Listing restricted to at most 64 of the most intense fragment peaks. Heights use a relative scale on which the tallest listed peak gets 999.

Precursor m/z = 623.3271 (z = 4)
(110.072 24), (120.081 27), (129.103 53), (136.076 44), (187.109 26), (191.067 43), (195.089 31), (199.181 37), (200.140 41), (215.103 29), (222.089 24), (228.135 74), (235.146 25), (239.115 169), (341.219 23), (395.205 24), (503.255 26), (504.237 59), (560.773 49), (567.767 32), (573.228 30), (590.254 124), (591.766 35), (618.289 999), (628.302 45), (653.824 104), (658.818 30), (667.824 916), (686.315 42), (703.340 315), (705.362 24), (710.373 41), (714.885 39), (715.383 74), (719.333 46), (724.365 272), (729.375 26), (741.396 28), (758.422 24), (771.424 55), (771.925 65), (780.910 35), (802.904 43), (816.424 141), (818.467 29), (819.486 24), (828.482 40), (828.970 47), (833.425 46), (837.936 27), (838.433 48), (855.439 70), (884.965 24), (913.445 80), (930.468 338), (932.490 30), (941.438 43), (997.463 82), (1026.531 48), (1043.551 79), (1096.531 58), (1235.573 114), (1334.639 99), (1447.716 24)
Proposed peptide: THGVDRPEDIDVIINLLRENDG 0.99
Elemental formula: C105H172N32O38
Intensity explained: 77%
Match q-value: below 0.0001
Protein match: 3-deoxy-manno-octulosonate cytidylyltransferase (kdsB, Q726J3)
Species: Nitratidesulfovibrio vulgaris
Measured neutral mass: 2489.279 Da
Residues the ladder does not order: T1-H2, G3-V4, D5-D9, R18-N20, D21-G22
Marked peaks: 191.067 is y2; 590.254 is y5; 703.340 is y6; 816.424 is y7; 930.468 is y8; 1043.551 is y9; 239.115 is b2; 395.205 is b4; 504.237 is b9++; 560.773 is b10++; 1235.573 is b11; 618.289 is b11++; 1334.639 is b12; 667.824 is b12++; 1447.716 is b13; 724.365 is b13++; 780.910 is b14++; 837.936 is b15++; 573.228 is y5-NH3; 686.315 is y6-NH3; 913.445 is y8-NH3; 1026.531 is y9-NH3; 855.439 is y15-H2O++; 658.818 is b12-H2O++; 187.109 is internal VD-CO; 195.089 is internal HG; 200.140 is internal IN-CO; 215.103 is internal VD; 228.135 is internal IN; 341.219 is internal IIN; 110.072 is imm. H; 838.433 is b15++ isotope

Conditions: Organisms in this study: Nitratidesulfovibrio vulgaris str. Hildenborough and Methanococcus maripaludis S2. Recorded for this sample: material: whole cells; medium: CCMA medium, anaerobic, 37 °C; time: stationary phase. Protease: trypsin. Fragmentation by HCD; spectra measured on Orbitrap Exploris 480.